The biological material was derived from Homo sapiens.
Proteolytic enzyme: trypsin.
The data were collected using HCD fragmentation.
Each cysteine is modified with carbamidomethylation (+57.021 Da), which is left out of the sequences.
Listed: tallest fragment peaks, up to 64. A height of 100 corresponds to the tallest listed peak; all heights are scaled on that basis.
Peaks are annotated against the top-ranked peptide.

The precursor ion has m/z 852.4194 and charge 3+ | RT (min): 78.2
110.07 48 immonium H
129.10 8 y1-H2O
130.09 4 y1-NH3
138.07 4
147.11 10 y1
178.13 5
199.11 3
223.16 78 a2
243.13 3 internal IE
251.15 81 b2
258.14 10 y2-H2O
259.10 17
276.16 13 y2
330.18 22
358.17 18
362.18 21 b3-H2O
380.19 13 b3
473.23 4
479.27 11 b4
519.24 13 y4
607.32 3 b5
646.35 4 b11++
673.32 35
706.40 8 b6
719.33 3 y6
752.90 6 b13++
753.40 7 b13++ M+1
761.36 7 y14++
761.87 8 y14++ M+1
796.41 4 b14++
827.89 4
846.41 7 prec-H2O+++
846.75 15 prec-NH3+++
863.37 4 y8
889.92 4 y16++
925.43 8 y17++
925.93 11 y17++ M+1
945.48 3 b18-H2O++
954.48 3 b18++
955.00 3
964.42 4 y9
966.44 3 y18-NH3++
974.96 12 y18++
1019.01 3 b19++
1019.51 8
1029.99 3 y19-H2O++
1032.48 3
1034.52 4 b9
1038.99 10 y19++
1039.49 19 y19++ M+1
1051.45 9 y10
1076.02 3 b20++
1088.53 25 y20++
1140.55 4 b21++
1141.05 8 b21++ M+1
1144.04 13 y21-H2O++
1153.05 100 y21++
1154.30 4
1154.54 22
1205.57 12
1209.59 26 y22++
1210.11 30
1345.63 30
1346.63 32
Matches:
  HIEVQVAQETRNVSTGSAENEEK, confident
Modified residues: none
Formula: C104H171N33O42
Monoisotopic mass: 2554.2259 Da
Error: +4.1 ppm
Share of listed intensity explained: 72%
From protein: C-Jun-amino-terminal kinase-interacting protein 4 (SPAG9, O60271)
Residues: 316-338
Species: Homo sapiens
Order taken from the database: Q8-E9, T10-R11, N12-V13, G16-S17